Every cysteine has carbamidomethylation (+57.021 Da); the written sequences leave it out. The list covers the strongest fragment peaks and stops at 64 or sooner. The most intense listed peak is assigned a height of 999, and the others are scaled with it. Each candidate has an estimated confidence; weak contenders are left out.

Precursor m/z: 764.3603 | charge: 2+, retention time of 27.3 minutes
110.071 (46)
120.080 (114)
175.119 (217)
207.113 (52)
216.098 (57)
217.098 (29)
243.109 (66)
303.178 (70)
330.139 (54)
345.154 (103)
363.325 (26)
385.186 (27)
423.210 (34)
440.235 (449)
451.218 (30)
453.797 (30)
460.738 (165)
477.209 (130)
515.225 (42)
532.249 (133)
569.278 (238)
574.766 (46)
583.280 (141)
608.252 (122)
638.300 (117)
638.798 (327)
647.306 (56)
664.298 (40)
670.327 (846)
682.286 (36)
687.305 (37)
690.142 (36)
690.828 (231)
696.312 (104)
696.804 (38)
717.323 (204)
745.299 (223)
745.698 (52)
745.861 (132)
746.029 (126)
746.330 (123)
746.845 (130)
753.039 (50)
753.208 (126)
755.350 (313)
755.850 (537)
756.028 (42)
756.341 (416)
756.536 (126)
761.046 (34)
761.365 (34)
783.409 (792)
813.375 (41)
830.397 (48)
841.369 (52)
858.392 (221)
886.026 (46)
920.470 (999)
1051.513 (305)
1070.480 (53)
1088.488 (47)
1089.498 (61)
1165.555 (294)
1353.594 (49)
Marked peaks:
- 920.47: y7
- 670.33: y5
- 783.41: y6
- 755.85: p-NH3^2+
- 440.24: y3
- 638.80: y10-NH3^2+
- 755.35: p-H2O^2+
- 1051.51: y8
- 1165.56: y9
- 569.28: y4
- 690.83: y11^2+
- 858.39: b7
- 175.12: y1
- 460.74: y7^2+
- 583.28: y9^2+
- 477.21: b4
- 608.25: b5
- 638.30: y10-H2O^2+
- 120.08: imm F
- 345.15: b3-H2O
- 303.18: y2
- 243.11: int(QN)
- 1089.50: b9 13C
- 216.10: int(SQ)
- 647.31: y10^2+
- 330.14: int(SQN)
- 1070.48: b9-H2O
- 841.37: b7-NH3
- 207.11: a2
- 1353.59: b11
- 830.40: a7
- 1088.49: b9
- 110.07: imm H
- 574.77: y9-NH3^2+
- 423.21: y3-NH3
- 217.10: b2-H2O
Potential peptides:
  FSQNMHLTEHQR - 99%
Calculated mass: 1526.7048 Da; Mass error: +0.8 ppm; Cleavages seen: 11 of 11; From protein: Endothelial zinc finger protein induced by tumor necrosis factor alpha (ZNF71, Q9NQZ8); Measured neutral mass: 1526.706 Da; Order not shown by the fragments: none

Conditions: This sample is of Homo sapiens origin. Ion dissociation was performed by HCD.